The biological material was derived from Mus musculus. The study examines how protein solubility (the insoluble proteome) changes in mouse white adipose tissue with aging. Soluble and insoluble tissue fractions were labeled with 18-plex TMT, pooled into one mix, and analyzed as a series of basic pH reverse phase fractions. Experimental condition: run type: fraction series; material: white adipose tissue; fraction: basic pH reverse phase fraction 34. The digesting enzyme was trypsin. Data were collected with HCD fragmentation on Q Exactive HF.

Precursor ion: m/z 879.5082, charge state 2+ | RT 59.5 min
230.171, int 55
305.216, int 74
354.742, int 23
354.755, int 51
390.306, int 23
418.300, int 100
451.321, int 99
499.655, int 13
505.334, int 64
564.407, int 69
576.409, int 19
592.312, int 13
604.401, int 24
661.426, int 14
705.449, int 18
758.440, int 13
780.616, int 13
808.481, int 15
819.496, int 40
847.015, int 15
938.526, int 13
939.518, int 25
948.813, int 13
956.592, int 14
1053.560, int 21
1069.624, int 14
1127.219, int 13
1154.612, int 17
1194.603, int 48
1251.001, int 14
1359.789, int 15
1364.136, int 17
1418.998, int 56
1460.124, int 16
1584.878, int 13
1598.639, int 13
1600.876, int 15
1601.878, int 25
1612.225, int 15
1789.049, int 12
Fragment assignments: 451.321 -> y1, 564.407 -> y2, 808.481 -> y4, 939.518 -> y5, 1053.560 -> y6, 1154.612 -> y7, 418.300 -> b1, 505.334 -> b2, 604.401 -> b3, 705.449 -> b4, 819.496 -> b5, 1194.603 -> b8, 661.426 -> y3-H2O, 390.306 -> a1, 576.409 -> a3, 305.216 -> intact tag
ID: [TMTpro]-LSVTNMEDLK[TMTpro]
Conf.: 99%
PTMs: a TMTpro tag on the N-terminus and a TMTpro tag on K10
Elemental formula: C64[13C]14H134N14[15N]4O24S
Matched intensity: 58%
Residues the ladder does not order: E7-D8